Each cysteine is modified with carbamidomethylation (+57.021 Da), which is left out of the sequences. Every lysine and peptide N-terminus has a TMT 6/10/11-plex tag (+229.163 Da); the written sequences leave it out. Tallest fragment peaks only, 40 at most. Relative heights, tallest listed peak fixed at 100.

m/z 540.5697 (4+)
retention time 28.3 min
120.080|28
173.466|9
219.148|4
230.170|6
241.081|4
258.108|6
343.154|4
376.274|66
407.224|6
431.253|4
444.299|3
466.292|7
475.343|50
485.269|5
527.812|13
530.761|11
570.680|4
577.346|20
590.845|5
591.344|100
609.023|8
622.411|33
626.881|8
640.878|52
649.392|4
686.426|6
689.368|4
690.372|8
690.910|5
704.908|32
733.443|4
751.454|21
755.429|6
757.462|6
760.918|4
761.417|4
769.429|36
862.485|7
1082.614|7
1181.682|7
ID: SQRPDVGLVVQEFVK, firm
Mods: only the fixed ones; Formula: C92[13C]8H165N23[15N]2O27; Monoisotopic mass: 2158.2516 Da; Error: -0.9 ppm; Matched intensity: 78%; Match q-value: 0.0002; Species: Chaetomium thermophilum; Residues the ladder does not order: S1-D5, V6-G7
Annotated peaks:
120.080|28 [immonium F]
173.466|9 [?]
219.148|4 [?]
230.170|6 [intact tag]
241.081|4 [?]
258.108|6 [internal QE]
343.154|4 [?]
376.274|66 [y1]
407.224|6 [b5 2+]
431.253|4 [y5-H2O 2+]
444.299|3 [?]
466.292|7 [?]
475.343|50 [y2]
485.269|5 [b7 2+]
527.812|13 [?]
530.761|11 [?]
570.680|4 [?]
577.346|20 [?]
590.845|5 [?]
591.344|100 [b9 2+]
609.023|8 [?]
622.411|33 [y3]
626.881|8 [?]
640.878|52 [b10 2+]
649.392|4 [?]
686.426|6 [?]
689.368|4 [?]
690.372|8 [?]
690.910|5 [?]
704.908|32 [b11 2+]
733.443|4 [y4-H2O]
751.454|21 [y4]
755.429|6 [?]
757.462|6 [?]
760.918|4 [b12-NH3 2+]
761.417|4 [b12-NH3 2+ iso1]
769.429|36 [b12 2+]
862.485|7 [y5-NH3]
1082.614|7 [b8]
1181.682|7 [b9]

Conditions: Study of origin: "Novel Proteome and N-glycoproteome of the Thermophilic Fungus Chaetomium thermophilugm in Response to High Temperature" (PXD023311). Species sampled: Thermochaetoides thermophila. Recorded for this sample: strain: CGMCC 3.17990; material: mycelium; medium: CCM medium; time: 3 days growth; temperature: 30, 50 and 55 °C mixed in one TMT set; fraction: 10. Protein digestion was performed with trypsin. Which instrument and fragmentation? Q Exactive Plus and HCD.